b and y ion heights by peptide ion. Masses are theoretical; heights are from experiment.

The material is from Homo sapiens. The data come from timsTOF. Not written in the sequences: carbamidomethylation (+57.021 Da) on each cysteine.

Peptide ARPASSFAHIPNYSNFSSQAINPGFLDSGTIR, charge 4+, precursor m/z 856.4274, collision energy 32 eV
531.783 100 y10++
533.304 18 y5+
588.804 34 y11++
645.346 62 y12++
648.331 25 y6+
680.865 50 y13++
750.373 34 b14++
761.415 38 y7+
788.405 73 b8+
880.929 27 b16++
908.484 13 y8+
924.445 37 b17++
925.464 26 b9+
965.505 22 y9+
967.961 35 b18++
1031.990 36 b19++
1038.548 14 b10+
1062.558 37 y10+
1067.509 58 b20++
1124.051 37 b21++
1176.601 13 y11+
1181.072 35 b22++
1289.685 14 y12+

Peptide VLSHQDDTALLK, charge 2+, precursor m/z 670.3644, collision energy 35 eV
300.192 51 b3+
373.281 100 y3+
444.318 69 y4+
545.366 76 y5+
565.309 75 b5+
660.393 33 y6+
680.336 61 b6+
775.420 37 y7+
795.363 59 b7+
903.478 68 y8+
967.448 52 b9+
1080.532 39 b10+
1127.569 49 y10+
1193.616 56 b11+

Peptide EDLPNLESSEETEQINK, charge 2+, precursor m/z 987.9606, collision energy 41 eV
502.298 31 y4+
631.341 66 y5+
682.341 54 b6+
732.389 57 y6+
811.383 100 b7+
861.431 41 y7+
898.415 44 b8+
985.447 86 b9+
1077.506 47 y9+
1164.538 31 y10+
1293.580 73 y11+
1344.580 69 b12+
1617.760 26 y14+

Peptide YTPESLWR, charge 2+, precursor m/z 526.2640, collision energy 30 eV
265.118 18 b2+
361.198 11 y2+
362.171 24 b3+
474.282 18 y3+
561.314 51 y4+
690.357 15 y5+
691.330 19 b6+
787.410 100 y6+
888.457 16 y7+

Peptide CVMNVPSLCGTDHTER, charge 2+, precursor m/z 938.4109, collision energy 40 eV
405.209 25 y3+
505.190 64 b4+
542.268 30 y4+
604.258 100 b5+
657.295 63 y5+
701.311 41 b6+
815.364 55 y7+
901.427 42 b8+
975.395 51 y8+
1175.511 23 y10+
1272.564 36 y11+
1371.632 27 y12+
1485.675 38 y13+

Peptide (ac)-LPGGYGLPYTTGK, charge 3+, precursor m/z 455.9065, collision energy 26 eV
333.676 81 y6++
390.219 72 y7++
418.729 38 y8++
587.282 100 b6+
666.346 29 y6+
700.366 40 b7+
779.430 18 y7+

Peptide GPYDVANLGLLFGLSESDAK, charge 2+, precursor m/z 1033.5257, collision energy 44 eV
318.145 56 b3+
420.209 61 y4+
433.172 38 b4+
532.240 100 b5+
549.251 30 y5+
603.277 61 b6+
636.284 49 y6+
717.320 32 b7+
749.368 72 y7+
806.389 63 y8+
830.404 60 b8+
953.457 18 y9+
1000.510 48 b10+
1066.542 59 y10+
1113.594 68 b11+
1179.626 50 y11+
1236.647 36 y12+
1430.768 40 b14+
1534.811 29 y15+

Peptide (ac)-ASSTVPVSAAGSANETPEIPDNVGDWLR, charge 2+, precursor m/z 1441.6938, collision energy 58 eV
389.167 63 b4+
474.282 38 y3+
488.235 53 b5+
585.288 55 b6+
589.309 20 y4+
646.331 84 y5+
684.356 22 b7+
745.399 64 y6+
771.388 35 b8+
842.425 31 b9+
913.463 100 b10+
970.484 31 b11+
1057.516 39 b12+
1071.522 31 y9+
1128.553 38 b13+
1184.606 22 y10+
1242.596 53 b14+
1371.639 27 b15+
1410.701 23 y12+
1472.686 35 b16+
1511.749 27 y13+
1640.792 27 y14+
1698.782 39 b18+

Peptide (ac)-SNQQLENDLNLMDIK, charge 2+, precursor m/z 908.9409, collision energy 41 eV
260.197 56 y2+
372.151 82 b3+
375.224 87 y3+
500.210 48 b4+
506.264 79 y4+
613.294 64 b5+
619.348 100 y5+
733.391 27 y6+
742.337 31 b6+
846.475 44 y7+
856.380 60 b7+
961.502 76 y8+
971.406 24 b8+
1075.545 39 y9+
1084.491 20 b9+
1198.533 47 b10+
1204.588 44 y10+
1311.618 33 b11+
1317.672 32 y11+
1442.658 25 b12+
1445.730 19 y12+
1557.685 15 b13+
1573.789 42 y13+

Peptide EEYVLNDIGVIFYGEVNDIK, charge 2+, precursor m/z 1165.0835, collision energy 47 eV
521.224 79 b4+
588.335 98 y5+
634.308 72 b5+
748.351 100 b6+
774.399 61 y7+
937.463 64 y8+
976.462 49 b8+
1033.484 46 b9+
1084.531 95 y9+
1197.615 65 y10+
1353.705 76 y12+

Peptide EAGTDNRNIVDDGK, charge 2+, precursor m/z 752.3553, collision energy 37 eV
204.134 85 y2+
258.108 49 b3+
319.161 90 y3+
359.156 39 b4+
474.183 65 b5+
1185.549 100 b11+
1300.576 41 b12+
1357.598 84 b13+

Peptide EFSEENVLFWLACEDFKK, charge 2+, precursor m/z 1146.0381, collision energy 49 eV
826.376 61 y6+
835.347 43 b7+
1010.498 50 y8+
1095.499 55 b9+
1196.577 55 y9+
1281.579 100 b10+